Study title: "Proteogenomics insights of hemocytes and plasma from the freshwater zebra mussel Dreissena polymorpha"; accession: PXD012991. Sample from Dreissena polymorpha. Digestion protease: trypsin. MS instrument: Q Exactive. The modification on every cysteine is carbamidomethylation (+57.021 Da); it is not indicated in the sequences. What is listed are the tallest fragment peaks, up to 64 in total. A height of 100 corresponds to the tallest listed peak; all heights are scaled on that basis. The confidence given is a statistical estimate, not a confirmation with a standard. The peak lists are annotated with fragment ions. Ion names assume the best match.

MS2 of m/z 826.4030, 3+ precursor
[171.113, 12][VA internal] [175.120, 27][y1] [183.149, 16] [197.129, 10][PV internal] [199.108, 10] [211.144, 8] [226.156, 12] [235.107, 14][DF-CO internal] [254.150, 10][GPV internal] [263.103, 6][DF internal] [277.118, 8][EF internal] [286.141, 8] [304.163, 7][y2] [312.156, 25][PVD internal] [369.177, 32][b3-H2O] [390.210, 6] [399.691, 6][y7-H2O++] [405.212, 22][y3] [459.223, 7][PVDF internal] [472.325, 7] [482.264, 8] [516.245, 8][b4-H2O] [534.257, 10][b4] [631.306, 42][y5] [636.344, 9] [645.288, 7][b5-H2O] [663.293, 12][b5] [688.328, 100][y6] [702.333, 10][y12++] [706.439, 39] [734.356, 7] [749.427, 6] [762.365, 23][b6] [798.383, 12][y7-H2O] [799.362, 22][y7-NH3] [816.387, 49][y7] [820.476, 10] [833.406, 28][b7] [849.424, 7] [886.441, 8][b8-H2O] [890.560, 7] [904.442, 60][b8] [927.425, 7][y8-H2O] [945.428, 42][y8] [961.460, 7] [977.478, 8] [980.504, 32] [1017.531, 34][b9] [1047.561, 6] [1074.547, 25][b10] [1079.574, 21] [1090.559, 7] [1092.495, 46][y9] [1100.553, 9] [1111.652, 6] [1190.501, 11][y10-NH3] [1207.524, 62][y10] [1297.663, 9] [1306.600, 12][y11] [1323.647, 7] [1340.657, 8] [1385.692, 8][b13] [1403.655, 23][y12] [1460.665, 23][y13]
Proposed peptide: KEEFEVAAIGPVDFEQGPETER
Est. probability: 99%
Modified residues: none | Molecular formula: C109H165N27O39 | Intensity explained: 76% | Bonds covered: 17 of 21 | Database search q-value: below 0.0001 | Taxon: Dreissena polymorpha | Residues whose order the peaks leave open: K1-F4, P18-E19